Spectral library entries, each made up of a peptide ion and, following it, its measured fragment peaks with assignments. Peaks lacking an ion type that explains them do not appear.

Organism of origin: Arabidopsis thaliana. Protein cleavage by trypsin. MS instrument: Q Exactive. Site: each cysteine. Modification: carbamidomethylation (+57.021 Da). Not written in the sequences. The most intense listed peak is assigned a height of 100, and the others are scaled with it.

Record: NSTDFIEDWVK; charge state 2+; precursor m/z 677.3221
547.294 26.9 = y4
789.418 70.7 = y6
936.485 59.6 = y7
1051.513 100.0 = y8
1152.559 96.9 = y9
Conf.: 99%